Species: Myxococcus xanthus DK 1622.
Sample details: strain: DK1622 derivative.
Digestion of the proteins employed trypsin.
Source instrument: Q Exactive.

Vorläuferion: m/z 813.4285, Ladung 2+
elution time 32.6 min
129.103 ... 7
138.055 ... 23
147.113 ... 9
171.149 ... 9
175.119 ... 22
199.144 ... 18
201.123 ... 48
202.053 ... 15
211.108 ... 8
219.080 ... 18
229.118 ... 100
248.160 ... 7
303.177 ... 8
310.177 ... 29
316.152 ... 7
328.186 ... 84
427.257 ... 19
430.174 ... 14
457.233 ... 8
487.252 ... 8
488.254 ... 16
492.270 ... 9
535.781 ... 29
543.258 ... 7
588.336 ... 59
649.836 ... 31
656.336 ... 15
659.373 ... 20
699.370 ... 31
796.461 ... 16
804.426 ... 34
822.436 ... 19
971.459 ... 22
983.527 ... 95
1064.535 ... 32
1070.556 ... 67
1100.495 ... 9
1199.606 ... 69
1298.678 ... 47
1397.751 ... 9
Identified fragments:
m/z 171.149: int. VV-CO
m/z 175.119: y(1)
m/z 199.144: int. VV
m/z 201.123: a(2)
m/z 211.108: b(2)-H2O
m/z 229.118: b(2)
m/z 310.177: b(3)-H2O
m/z 316.152: int. VES
m/z 328.186: b(3)
m/z 427.257: b(4)
m/z 492.270: y(9) 2+
m/z 535.781: y(10) 2+
m/z 649.836: y(12) 2+
m/z 699.370: y(13) 2+
m/z 804.426: precursor-H2O 2+
m/z 983.527: y(9)
m/z 1070.556: y(10)
m/z 1199.606: y(11)
m/z 1298.678: y(12)
m/z 1397.751: y(13)
Candidate: EVVVESPSHAITTTR
Chance of being right: 0.90
Mods: none
Matched intensity: 70%
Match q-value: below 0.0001
Taxon: Myxococcus xanthus
Observed mass: 1624.842 Da
Stretches of unproven order: E1-V2, P7-T14
Probably mixed in: AM[+15.9949]QTINQYAPATATK, charge 2, m/z 812.90; its peaks: y(1) 147.113, b(2) 219.080, y(2) 248.160, y(6) 588.336, y(7) 659.373, y(8) 822.436, y(10) 1064.535